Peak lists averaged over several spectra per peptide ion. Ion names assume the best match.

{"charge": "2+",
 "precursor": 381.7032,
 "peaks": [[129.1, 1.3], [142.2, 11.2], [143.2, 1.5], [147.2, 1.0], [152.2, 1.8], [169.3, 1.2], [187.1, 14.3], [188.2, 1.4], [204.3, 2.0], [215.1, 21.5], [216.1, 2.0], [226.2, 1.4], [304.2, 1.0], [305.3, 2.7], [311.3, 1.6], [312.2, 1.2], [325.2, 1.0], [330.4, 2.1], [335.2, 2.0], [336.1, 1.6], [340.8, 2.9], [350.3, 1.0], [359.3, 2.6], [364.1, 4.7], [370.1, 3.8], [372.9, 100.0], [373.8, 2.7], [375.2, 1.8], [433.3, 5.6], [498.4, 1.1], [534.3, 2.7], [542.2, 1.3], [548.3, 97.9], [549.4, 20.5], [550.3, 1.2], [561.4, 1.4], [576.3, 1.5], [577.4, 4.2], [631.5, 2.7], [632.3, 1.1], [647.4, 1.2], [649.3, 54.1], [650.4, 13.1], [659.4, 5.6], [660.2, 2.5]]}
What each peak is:
y(3)	305.3
y(4)	433.3
y(5)	548.3
y(6)	649.3
b(2)	215.1
b(3)	330.4
y(6)-H2O	631.5
a(2) or y(2)-NH3	187.1
prec-H2O 2+	372.9
y(5) isotope	549.4
y(6) isotope	650.4
Possible identities:
1) ITDQTGK, high
Modified residues: none
Formula: C31H55N9O13
Calculated monoisotopic mass: 761.3919 Da
Matched intensity: 81%
Organism: Escherichia coli
Stretches of unproven order: T5-K7

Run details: The sample material stems from Escherichia coli. MS/MS fragmentation: CID. Fragment masses are of low resolution, good to about 0.5 m/z.